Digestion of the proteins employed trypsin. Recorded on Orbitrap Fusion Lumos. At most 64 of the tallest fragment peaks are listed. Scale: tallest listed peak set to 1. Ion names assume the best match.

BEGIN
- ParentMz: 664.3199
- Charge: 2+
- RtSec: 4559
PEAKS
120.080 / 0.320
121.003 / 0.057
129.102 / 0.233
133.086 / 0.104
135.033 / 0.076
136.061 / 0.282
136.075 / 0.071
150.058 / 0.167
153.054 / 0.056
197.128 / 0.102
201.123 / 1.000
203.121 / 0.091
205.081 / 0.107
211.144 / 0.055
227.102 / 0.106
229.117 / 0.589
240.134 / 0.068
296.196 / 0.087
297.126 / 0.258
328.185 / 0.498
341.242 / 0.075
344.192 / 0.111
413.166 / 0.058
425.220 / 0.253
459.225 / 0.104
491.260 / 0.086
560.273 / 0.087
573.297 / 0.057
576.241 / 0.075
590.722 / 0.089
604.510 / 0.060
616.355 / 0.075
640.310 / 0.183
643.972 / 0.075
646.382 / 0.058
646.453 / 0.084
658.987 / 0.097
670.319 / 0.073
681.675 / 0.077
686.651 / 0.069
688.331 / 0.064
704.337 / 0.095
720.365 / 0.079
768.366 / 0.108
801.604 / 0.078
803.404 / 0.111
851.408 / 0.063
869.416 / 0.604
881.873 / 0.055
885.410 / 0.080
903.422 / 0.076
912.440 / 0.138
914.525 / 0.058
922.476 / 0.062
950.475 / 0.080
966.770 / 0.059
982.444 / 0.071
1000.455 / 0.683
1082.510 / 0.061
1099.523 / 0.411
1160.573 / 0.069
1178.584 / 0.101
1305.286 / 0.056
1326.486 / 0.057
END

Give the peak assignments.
{"150.06": "y1", "297.13": "y2", "425.22": "y3", "640.31": "y5", "768.37": "y6", "869.42": "y7", "1000.46": "y8", "1099.52": "y9", "229.12": "b2", "328.19": "b3", "459.23": "b4", "560.27": "b5", "688.33": "b6", "903.42": "b8", "1178.58": "b10", "851.41": "y7-H2O", "982.44": "y8-H2O", "670.32": "b6-H2O", "885.41": "b8-H2O", "1160.57": "b10-H2O", "201.12": "a2", "344.19": "int(SQK)", "491.26": "int(SQKF)", "120.08": "imm F"}

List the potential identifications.
1. DIVMTQSQKFM (99%)

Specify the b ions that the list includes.
b2, b3, b4, b5, b6, b8 and b10.

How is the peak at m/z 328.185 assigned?
That's b3 at m/z 328.185, in other words the first 3 residues (DIV), charge 1+.

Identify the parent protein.
Immunoglobulin kappa variable 6-13 (Igkv6-13, A0A0G2JGY3), residues 25 to 35 (shared; other genes: 3).